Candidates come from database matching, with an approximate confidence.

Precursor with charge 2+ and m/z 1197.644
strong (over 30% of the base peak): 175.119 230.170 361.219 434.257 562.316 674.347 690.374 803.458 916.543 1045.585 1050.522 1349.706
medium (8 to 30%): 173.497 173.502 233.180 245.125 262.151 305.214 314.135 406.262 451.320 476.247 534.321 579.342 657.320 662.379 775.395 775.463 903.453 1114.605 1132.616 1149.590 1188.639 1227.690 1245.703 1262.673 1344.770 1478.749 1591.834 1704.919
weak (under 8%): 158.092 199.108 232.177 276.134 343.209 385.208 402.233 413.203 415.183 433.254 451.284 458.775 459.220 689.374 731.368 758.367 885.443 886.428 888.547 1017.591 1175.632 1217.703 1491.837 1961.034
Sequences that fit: {"(tmtpro)-EQQLLESLVFQTPTDVSR": 0.99}
Modified residues: a TMTpro tag on the N-terminus; Elemental formula: C99[13C]7H173N25[15N]2O35; Matched intensity: 89%; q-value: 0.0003; Protein: non-specific serine/threonine protein kinase (Braf, A0A8I6ATH0); Observed mass: 2393.273 Da; Residues whose order the peaks leave open: P13-T14
Matched peaks: 158.09 is y1-NH3; 175.12 is y1; 199.11 is int. TP; 245.13 is y2-NH3; 262.15 is y2; 276.13 is int. FQ; 305.21 is tag ion; 314.14 is int. PTD; 343.21 is y3-H2O; 361.22 is y3; 406.26 is a1; 413.20 is int. PTDV; 415.18 is int. TPTD; 434.26 is b1; 459.22 is y4-NH3; 476.25 is y4; 534.32 is a2; 562.32 is b2; 657.32 is y6-NH3; 662.38 is a3; 674.35 is y6; 690.37 is b3; 731.37 is y13-NH3²⁺; 758.37 is y7-NH3; 775.40 is y7; 775.46 is a4; 803.46 is b4; 885.44 is y8-H2O; 886.43 is y8-NH3; 888.55 is a5; 903.45 is y8; 916.54 is b5; 1017.59 is a6; 1045.59 is b6; 1050.52 is y9; 1114.61 is b7-H2O; 1132.62 is b7; 1149.59 is y10; 1188.64 is parent-H2O²⁺; 1217.70 is a8; 1227.69 is b8-H2O; 1245.70 is b8; 1262.67 is y11; 1344.77 is b9; 1349.71 is y12; 1478.75 is y13; 1491.84 is b10; 1591.83 is y14; 1704.92 is y15; 1961.03 is y17

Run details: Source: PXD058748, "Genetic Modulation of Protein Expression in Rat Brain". The material is from Rattus norvegicus. Sample conditions: material: whole brain. Digestion protease: trypsin. Measured on Orbitrap Fusion (HCD).